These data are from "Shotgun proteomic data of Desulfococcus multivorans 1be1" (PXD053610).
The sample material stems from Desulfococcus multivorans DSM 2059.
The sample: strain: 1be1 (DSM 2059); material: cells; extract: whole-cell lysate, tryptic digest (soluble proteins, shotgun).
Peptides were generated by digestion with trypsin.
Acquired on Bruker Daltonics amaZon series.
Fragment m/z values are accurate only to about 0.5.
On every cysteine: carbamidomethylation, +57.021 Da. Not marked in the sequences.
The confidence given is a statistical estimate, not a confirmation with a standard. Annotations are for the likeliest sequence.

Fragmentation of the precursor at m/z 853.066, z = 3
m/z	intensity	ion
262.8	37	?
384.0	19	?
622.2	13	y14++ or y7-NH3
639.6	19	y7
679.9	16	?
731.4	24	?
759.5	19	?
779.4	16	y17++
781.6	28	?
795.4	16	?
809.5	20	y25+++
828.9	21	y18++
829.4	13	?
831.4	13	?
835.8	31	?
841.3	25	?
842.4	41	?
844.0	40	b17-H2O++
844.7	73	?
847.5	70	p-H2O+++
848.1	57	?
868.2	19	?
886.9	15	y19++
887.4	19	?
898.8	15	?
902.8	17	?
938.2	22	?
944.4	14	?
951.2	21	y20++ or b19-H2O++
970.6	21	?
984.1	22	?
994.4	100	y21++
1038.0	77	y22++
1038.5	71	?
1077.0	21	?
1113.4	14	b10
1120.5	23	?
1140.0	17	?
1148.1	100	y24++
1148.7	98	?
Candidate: MMGYSSEDVLSDGGFGALTAHAGVGK
Assignment confidence: very likely
Competing matches: -
Elemental formula: C109H169N29O38S2
Backbone bonds with an ion: 9 of 25
Protein: Cytoplasmic protein (dsmv_2775, S7UXZ4)
Residues: 14-39
Measured neutral mass: 2556.176 Da
Order not shown by the fragments: G3-Y4, S6-E7, S11-T19, A20-K26